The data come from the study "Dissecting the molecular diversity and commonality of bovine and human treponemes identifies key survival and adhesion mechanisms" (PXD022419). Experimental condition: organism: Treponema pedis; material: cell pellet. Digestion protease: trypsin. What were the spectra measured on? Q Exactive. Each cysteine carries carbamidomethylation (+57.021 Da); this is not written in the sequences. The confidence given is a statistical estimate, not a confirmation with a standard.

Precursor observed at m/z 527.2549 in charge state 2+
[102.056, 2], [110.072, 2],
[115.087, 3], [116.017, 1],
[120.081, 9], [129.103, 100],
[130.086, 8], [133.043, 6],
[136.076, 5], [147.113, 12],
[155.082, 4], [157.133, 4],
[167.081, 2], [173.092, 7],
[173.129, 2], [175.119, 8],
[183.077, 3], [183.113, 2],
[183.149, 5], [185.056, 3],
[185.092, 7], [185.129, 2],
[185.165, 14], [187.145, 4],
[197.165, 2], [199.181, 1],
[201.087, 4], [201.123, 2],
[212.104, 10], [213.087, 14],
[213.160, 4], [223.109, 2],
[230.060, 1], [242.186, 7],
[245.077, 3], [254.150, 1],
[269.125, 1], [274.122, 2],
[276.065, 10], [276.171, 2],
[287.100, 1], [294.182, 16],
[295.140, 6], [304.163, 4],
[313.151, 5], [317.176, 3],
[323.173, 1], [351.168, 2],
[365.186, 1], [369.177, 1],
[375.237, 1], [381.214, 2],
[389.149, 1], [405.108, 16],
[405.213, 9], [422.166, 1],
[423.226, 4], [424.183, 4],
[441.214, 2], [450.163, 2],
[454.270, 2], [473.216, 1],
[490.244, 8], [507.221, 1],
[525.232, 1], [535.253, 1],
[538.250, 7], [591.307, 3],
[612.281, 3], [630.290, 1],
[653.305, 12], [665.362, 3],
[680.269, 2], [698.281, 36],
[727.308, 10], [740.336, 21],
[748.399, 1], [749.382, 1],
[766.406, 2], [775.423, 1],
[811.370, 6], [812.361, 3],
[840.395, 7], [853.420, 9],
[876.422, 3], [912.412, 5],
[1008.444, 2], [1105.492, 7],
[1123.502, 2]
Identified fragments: 102.056 (a1), 136.076 (immonium Y), 173.092 (a2), 175.119 (y1), 183.077 (b2-H2O), 201.087 (b2), 304.163 (y2), 473.216 (y3-NH3), 490.244 (y3), 653.305 (y4), 740.336 (y5), 853.420 (y6)
What it could be:
  EALSYWER (prob. 99%)
Explained intensity: 16%
Cleavages seen: 6 of 7
Protein match: TPR protein (TPE_1900, S6A8T2)
Position in protein: 199-206
Observed mass: 1052.495 Da